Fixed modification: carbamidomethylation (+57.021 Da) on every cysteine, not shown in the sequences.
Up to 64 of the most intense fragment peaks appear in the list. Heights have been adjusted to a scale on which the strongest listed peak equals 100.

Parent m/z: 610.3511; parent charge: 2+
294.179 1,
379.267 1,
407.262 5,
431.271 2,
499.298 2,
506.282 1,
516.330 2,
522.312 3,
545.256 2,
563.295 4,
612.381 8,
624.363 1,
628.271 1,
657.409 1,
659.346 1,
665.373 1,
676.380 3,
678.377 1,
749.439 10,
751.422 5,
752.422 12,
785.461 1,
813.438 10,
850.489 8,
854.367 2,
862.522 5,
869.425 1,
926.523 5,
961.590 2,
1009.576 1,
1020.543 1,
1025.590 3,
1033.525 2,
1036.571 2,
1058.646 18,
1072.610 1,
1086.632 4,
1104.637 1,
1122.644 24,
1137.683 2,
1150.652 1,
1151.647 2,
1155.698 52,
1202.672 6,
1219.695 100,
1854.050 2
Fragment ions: 563.295: y4, 676.380: y5 +L, 813.438: y6 +H, 926.523: y7 +L, 1025.590: y8 +V, 1122.644: y9 +P, 294.179: b3 +PPV, 407.262: b4 +L, 657.409: b6 +HL, 785.461: b7 +Q, 499.298: y4-CH4SO, 612.381: y5-CH4SO, 749.439: y6-CH4SO, 862.522: y7-CH4SO, 961.590: y8-CH4SO, 1058.646: y9-CH4SO, 379.267: a4, 1219.695: precursor
First choice: PPVLHLQLM(+15.99)R
Confidence: 0.99
Molecular formula: C55H94N16O13S
Monoisotopic mass: 1218.6907 Da
Precursor mass error: -2.5 ppm
Matched intensity: 62%
Bond coverage: 7 of 9
Protein: Ubiquitin carboxyl-terminal hydrolase 7 (Usp7, Q6A4J8)
Species: Mus musculus
Cleavage: one end was not made by the enzyme

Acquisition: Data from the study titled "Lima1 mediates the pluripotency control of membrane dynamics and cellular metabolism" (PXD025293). This sample is of Mus musculus origin. Recorded for this sample: treatment: proximity-dependent biotinylation of Lima1 interactors; extract: anti-biotin antibody enrichment of biotinylated peptides. Digestion enzyme: trypsin. Spectra were acquired on timsTOF Pro. Multiply charged fragments may be listed at their singly charged m/z, since the data were charge-deconvoluted.